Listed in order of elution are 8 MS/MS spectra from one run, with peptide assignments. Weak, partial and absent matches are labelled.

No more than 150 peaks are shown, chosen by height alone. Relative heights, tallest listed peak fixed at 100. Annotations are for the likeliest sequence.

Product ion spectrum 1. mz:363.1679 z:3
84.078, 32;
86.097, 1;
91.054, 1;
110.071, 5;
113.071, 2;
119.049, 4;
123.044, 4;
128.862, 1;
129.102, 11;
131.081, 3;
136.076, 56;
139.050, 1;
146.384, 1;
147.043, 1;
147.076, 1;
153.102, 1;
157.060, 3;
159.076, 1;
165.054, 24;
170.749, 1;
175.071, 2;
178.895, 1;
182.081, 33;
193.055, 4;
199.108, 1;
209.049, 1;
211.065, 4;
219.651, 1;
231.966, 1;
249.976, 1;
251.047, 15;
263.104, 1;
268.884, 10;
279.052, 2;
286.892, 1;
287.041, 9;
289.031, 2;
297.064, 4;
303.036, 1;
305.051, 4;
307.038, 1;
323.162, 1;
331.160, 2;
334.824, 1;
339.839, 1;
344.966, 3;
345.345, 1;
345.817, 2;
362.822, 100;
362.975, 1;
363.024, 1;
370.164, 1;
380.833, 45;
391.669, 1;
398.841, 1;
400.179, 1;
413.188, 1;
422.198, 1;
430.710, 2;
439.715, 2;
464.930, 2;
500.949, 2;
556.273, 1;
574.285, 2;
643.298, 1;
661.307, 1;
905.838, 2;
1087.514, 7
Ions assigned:
136.076  imm Y
182.081  y1
331.160  b3
574.285  b5
661.307  b6
199.108  b2-17
556.273  b5-18
370.164  y7-18^2
643.298  b6-18
ID: KSDKDSSSAY
Estimated probability: 0.90
PTMs: none; Formula: C44H70N12O20; Monoisotopic mass: 1086.4829 Da; Order taken from the database: K1-D3, K4-D5, S7-A9

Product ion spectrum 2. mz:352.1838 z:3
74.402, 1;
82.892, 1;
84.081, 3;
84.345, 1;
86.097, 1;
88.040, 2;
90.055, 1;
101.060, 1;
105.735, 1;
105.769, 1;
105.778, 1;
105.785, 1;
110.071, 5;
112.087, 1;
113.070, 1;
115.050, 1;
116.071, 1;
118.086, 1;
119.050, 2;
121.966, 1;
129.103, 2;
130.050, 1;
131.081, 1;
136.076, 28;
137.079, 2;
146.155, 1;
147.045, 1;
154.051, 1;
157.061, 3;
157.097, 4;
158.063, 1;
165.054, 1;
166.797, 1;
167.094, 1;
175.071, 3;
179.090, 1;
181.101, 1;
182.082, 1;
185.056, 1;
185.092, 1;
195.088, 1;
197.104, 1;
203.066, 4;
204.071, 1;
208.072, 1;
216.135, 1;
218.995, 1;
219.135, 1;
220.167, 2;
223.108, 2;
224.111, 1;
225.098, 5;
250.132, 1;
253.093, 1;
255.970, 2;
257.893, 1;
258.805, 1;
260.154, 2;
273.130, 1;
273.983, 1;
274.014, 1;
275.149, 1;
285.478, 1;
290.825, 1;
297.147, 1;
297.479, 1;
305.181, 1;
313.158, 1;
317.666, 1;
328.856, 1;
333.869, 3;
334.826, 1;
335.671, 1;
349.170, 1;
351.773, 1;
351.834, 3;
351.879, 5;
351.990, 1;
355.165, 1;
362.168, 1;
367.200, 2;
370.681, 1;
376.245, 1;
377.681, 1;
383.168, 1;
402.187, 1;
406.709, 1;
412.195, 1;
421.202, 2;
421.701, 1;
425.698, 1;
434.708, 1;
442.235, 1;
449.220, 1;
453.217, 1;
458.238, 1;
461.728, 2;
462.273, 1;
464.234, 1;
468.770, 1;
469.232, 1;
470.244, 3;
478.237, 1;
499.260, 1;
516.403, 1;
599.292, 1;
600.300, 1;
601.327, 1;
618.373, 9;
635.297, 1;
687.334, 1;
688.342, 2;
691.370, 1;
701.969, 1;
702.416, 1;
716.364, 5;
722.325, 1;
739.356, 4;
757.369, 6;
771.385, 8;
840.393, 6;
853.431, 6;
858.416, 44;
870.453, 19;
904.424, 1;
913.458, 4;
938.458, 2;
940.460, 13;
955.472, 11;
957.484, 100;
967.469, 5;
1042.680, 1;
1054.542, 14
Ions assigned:
957.484  y8
870.453  y7
1054.542  prec
940.460  y8-17
618.373  y5
853.431  y7-17
716.364  y6-17
110.071  imm H
225.098  int(SH)
157.097  a2
470.244  y8-18^2
367.200  y6^2
88.040  imm D
185.092  b2
197.104  int(SH-28)
469.232  b8^2
219.135  y2
253.093  int(HD)
118.086  y1
290.825  y7^3
112.087  imm R-17
297.147  b5^2
ID: PSHDRSRTV
Estimated probability: 0.99
PTMs: none; Formula: C42H71N17O15; Monoisotopic mass: 1053.5316 Da; Order taken from the database: S6-R7

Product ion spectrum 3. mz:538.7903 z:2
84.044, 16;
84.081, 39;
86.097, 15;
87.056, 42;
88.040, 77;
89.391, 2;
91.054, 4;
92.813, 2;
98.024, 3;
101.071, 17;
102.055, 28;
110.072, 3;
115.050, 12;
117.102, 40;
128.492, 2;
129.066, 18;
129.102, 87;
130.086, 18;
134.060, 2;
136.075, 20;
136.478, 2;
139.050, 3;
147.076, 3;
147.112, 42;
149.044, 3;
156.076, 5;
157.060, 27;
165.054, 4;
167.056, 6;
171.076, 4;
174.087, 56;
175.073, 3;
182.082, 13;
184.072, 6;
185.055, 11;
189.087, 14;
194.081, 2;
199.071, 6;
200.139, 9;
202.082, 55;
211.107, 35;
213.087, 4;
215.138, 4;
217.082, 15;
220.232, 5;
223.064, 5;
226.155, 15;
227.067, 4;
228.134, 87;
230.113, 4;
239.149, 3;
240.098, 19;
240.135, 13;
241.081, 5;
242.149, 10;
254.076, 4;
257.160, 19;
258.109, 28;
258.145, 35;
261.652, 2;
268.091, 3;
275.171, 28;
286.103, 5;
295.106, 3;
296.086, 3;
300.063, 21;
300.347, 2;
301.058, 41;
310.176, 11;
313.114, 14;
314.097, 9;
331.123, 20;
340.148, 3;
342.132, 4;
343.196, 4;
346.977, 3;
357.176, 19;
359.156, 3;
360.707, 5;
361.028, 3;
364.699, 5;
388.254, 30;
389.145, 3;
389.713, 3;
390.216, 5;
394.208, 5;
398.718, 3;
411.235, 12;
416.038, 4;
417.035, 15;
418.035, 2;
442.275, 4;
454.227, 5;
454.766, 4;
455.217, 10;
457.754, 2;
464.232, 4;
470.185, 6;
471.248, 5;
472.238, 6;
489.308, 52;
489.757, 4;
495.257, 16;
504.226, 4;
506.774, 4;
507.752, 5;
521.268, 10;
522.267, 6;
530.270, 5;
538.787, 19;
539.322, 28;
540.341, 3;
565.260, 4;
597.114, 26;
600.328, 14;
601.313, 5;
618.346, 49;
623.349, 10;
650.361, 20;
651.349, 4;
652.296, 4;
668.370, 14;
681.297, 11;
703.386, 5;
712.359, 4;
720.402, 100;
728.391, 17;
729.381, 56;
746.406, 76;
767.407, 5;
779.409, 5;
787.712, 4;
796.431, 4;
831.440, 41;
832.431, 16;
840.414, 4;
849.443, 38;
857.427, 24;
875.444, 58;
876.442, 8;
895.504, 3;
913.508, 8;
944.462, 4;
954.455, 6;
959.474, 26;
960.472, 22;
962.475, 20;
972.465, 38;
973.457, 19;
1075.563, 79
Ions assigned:
720.402  y6
228.134  b2
831.440  y7-18
84.081  imm K-17
849.443  y7
211.107  b2-17
102.055  imm E
136.075  imm Y
538.787  prec^2
357.176  b3
101.071  imm Q
832.431  y7-17
495.257  y4
84.044  imm E-18
182.082  y1
411.235  int(PKGQ)
310.176  y2
623.349  y5
200.139  a2
767.407  b7
703.386  y6-17
454.227  b4
530.270  prec-17^2
360.707  y6^2
442.275  int(KGQK)
895.504  b8
340.148  b3-17
ID: VQEPKGQKY
Estimated probability: 0.99
PTMs: none; Formula: C48H77N13O15; Monoisotopic mass: 1075.5662 Da; Order taken from the database: V1-Q2, G6-Q7
Probably mixed in: NSEQETLQK (2+), giving y1 147.112, b2 202.082, y2 275.171, b3 331.123, y3 388.254, y5 618.346, y6 746.406, y7 875.444, y8 962.475

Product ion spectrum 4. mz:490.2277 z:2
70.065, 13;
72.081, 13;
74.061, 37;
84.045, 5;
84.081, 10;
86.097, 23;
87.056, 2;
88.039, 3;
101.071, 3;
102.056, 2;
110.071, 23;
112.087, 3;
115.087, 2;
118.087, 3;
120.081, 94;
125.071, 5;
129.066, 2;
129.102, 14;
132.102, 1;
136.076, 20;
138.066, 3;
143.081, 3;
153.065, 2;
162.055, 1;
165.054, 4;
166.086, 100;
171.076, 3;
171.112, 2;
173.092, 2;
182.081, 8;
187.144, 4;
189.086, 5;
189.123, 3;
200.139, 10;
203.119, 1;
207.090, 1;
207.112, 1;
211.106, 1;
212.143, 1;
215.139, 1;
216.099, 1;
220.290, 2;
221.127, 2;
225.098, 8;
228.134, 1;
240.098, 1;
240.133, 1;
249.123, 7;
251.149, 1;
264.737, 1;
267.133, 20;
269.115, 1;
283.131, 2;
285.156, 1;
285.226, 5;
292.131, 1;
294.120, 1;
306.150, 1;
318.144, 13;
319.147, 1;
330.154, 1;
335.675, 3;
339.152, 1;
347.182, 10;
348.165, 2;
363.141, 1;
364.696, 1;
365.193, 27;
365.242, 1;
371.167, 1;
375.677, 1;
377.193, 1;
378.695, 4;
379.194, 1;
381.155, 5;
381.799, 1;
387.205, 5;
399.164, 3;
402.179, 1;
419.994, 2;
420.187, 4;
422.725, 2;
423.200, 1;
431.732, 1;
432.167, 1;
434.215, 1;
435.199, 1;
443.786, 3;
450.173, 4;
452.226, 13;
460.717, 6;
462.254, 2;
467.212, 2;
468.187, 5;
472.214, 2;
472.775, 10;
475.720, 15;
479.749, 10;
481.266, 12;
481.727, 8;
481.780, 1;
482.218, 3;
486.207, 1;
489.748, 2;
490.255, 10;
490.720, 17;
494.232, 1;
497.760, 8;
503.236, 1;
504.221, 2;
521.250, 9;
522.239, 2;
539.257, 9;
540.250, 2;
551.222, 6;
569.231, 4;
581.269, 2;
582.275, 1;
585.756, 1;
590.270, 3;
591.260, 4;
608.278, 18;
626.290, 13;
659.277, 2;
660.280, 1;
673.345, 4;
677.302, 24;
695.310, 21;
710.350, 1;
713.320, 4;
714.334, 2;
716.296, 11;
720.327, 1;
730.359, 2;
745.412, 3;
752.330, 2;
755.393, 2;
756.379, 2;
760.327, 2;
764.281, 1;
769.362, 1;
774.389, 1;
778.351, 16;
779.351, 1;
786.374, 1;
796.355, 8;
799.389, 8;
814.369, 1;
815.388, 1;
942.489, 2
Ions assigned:
166.086  y1
120.081  imm F
74.061  imm T
365.193  b3
86.097  imm L/I
110.071  imm H
695.310  b7-18
267.133  y2
608.278  b6-18
452.226  b4
626.290  b6
347.182  b3-18
200.139  a2
539.257  b5
521.250  b5-18
796.355  b8-18
225.098  int(HS)
249.123  y2-18
189.086  int(ST)
713.320  b7
399.164  int(HSSS)
171.076  int(ST-18)
87.056  a1
348.165  b3-17
251.149  int(LH)
228.134  b2
434.215  b4-18
814.369  b8
786.374  a8
435.199  b4-17
211.106  b2-17
ID: NLHSSSSTF
Estimated probability: 0.99
PTMs: none; Formula: C41H62N12O16; Monoisotopic mass: 978.4407 Da; Order taken from the database: N1-L2

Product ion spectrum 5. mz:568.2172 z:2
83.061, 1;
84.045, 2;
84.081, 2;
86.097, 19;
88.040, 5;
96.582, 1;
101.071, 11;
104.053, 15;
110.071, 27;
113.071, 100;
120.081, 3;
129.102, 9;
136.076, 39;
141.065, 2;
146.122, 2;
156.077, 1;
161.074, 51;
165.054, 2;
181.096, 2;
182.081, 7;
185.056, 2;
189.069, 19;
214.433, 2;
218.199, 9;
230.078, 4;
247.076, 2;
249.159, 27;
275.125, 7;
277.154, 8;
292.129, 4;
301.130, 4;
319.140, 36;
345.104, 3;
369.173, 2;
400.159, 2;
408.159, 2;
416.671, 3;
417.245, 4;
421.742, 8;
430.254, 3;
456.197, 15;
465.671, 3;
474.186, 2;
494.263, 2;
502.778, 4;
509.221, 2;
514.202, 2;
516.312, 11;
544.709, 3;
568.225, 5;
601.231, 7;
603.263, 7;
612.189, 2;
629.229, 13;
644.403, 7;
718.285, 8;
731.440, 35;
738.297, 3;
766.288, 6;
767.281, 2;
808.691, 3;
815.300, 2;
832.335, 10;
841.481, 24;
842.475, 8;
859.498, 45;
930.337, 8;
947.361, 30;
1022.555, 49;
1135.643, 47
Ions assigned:
161.074  a2
136.076  imm Y
319.140  y2
947.361  y7
110.071  imm H
189.069  b2
104.053  imm M
456.197  y3
832.335  y6
718.285  y5
930.337  y7-17
603.263  y4
182.081  y1
88.040  imm D
301.130  y2-18
416.671  y6^2
465.671  y7-17^2
345.104  int(DND)
120.081  imm F
514.202  int(NDFH)
815.300  y6-17
400.159  int(DFH)
474.186  y7^2
408.159  y6-17^2
ID: GMDNDFHHY
Estimated probability: 0.99
PTMs: none; Formula: C49H62N14O16S; Monoisotopic mass: 1134.4189 Da; Order taken from the database: G1-M2

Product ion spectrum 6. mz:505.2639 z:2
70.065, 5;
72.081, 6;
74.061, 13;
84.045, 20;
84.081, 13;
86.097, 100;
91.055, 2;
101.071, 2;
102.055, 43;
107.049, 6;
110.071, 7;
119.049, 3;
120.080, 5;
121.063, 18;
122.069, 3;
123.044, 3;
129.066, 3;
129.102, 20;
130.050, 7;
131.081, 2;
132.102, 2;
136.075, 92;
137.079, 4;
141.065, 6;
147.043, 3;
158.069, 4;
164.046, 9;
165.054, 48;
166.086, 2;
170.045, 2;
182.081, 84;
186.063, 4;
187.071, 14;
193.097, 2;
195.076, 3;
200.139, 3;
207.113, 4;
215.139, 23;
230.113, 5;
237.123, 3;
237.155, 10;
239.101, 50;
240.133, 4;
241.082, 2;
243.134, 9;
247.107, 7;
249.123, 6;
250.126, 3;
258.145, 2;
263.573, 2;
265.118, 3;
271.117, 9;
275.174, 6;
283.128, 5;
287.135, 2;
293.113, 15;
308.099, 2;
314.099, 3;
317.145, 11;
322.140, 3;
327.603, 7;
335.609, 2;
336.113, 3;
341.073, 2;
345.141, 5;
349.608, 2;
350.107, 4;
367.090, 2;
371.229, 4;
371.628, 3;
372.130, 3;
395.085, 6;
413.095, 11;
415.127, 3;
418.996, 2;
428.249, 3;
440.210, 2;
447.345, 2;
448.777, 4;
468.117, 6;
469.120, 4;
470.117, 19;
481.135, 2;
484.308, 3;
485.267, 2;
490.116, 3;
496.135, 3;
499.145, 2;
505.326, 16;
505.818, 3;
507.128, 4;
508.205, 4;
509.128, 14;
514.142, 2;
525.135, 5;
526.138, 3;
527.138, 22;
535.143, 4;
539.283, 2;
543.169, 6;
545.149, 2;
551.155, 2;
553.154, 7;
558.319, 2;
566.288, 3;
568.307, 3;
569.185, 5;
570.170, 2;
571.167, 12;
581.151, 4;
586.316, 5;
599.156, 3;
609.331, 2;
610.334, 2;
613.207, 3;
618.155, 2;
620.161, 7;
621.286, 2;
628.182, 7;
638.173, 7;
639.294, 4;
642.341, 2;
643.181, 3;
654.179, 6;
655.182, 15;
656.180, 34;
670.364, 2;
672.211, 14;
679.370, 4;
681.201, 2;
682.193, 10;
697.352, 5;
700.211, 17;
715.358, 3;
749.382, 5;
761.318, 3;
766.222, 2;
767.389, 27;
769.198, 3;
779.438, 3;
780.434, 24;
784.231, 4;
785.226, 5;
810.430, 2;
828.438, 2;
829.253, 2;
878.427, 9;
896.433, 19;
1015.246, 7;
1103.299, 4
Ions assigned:
86.097  imm L/I
136.075  imm Y
182.081  y1
102.055  imm E
767.389  y7
215.139  a2
84.045  imm E-18
896.433  y8
74.061  imm T
84.081  imm K-17
878.427  y8-18
243.134  b2
345.141  int(GEGT)
283.128  y2
749.382  y7-18
371.229  b3
137.079  imm Y isotope
508.205  y5-18
639.294  y6
322.140  y3-18
428.249  int(EKIG)
484.308  b4
265.118  y2-18
828.438  b8
810.430  b8-18
670.364  b6
440.210  y8-17^2
621.286  y6-18
ID: IEKIGEGTY
Estimated probability: 0.55
Could also be: LEKLGEGTY 0.35; LEKIGEGTY 0.05
Leucine and isoleucine cannot be told apart here.

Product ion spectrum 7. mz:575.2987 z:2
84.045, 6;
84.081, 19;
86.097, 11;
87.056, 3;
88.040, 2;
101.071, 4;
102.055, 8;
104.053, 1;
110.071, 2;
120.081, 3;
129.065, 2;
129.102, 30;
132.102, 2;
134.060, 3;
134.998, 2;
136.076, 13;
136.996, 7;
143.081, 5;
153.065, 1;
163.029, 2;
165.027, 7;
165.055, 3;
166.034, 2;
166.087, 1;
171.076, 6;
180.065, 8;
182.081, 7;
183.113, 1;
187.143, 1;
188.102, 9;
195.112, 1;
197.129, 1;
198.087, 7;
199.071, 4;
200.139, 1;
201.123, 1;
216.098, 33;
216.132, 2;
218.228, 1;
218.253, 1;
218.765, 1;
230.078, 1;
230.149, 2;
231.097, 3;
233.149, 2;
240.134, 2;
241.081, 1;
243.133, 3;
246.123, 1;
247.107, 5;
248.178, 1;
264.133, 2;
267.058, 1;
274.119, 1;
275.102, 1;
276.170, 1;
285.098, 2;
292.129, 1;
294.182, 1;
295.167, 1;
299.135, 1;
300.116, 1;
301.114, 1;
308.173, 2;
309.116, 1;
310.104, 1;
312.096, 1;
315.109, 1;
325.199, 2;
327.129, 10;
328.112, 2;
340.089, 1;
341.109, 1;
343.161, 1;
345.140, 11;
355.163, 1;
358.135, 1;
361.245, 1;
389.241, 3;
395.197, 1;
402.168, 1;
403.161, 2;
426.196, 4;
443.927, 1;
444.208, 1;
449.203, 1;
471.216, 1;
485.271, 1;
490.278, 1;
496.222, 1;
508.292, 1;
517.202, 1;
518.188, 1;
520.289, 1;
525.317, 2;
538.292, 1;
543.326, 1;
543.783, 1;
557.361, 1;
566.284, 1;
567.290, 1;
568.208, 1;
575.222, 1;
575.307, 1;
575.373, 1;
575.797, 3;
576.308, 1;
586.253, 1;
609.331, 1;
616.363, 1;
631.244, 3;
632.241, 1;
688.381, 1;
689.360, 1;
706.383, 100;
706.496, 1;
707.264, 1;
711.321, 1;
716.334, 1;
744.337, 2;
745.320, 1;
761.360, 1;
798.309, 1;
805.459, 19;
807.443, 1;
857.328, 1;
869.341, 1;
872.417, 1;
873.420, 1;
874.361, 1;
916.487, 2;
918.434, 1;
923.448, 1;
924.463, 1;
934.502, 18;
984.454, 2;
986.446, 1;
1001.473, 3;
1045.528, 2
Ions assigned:
706.383  y6
216.098  b2
805.459  y7
934.502  y8
136.076  imm Y
345.140  b3
86.097  imm L/I
327.129  b3-18
188.102  a2
102.055  imm E
198.087  b2-18
182.081  y1
84.045  imm E-18
199.071  b2-17
426.196  b4-18
231.097  int(TE)
87.056  a1
916.487  y8-18
328.112  b3-17
525.317  int(PARSL)
325.199  int(PAR)
197.129  int(VP)
609.331  y5
201.123  int(SL)
183.113  int(SL-18)
566.284  prec-18^2
688.381  y6-18
444.208  b4
295.167  y2
689.360  y6-17
538.292  y4
520.289  y4-18
ID: NTEVPARSLY
Estimated probability: 0.99
PTMs: none; Formula: C50H80N14O17; Monoisotopic mass: 1148.5826 Da; Order taken from the database: N1-T2, R7-S8

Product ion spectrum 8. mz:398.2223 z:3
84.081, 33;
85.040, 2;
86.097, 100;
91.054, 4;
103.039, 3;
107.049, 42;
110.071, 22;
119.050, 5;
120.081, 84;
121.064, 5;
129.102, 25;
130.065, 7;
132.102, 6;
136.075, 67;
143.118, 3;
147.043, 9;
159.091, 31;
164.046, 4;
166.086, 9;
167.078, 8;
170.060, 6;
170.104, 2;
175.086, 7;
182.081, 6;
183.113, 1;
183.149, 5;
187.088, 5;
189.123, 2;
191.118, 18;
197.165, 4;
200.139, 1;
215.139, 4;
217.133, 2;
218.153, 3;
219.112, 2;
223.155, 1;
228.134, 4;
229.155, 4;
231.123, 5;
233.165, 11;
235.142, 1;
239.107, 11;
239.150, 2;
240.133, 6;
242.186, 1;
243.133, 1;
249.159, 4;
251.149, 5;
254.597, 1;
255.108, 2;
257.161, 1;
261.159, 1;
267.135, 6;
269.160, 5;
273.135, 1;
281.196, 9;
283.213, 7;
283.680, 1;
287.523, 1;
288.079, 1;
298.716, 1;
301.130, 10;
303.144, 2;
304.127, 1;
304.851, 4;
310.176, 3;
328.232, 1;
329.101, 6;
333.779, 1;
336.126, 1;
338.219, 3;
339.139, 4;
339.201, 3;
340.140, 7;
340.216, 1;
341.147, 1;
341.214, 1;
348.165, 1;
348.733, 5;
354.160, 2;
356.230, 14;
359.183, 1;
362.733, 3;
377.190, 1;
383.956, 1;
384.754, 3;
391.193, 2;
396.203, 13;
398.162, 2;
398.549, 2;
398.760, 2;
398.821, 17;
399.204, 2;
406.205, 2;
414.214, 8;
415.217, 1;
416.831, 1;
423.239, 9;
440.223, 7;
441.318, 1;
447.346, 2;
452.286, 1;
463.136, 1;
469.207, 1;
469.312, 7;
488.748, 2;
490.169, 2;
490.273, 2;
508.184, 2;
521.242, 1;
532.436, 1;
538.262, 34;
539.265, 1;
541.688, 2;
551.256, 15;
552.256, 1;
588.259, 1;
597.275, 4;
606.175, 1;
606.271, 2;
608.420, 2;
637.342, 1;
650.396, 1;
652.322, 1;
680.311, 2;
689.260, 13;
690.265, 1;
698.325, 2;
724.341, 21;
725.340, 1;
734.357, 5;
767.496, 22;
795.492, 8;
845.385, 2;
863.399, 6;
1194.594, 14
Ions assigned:
86.097  imm L/I
120.081  b2-18^2
538.262  y4
84.081  imm K-17
159.091  imm W
724.341  y5
356.230  b3
423.239  y3
166.086  y1
469.312  b4
240.133  b2-17
267.135  y2
339.201  b3-17
338.219  b3-18
170.104  b3-17^2
239.150  b2-18
354.160  y5-17^2
406.205  y3-17
257.161  b2
452.286  b4-17
521.242  y4-17
441.318  a4
328.232  a3
725.340  y5 isotope
539.265  y4 isotope
ID: KQVLWDRTF
Estimated probability: 0.99
PTMs: none; Formula: C56H85N15O14; Monoisotopic mass: 1191.6400 Da; Order taken from the database: K1-Q2

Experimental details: The analysed material came from Homo sapiens. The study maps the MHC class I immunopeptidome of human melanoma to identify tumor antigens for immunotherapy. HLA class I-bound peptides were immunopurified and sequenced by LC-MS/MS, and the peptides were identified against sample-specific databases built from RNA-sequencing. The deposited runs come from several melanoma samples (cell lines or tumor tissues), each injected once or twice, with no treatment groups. The sample: extract: MHC class I immunoprecipitated peptides. Prep note: protease digestion skipped. The experiment used orbitrap as its mass spectrometer.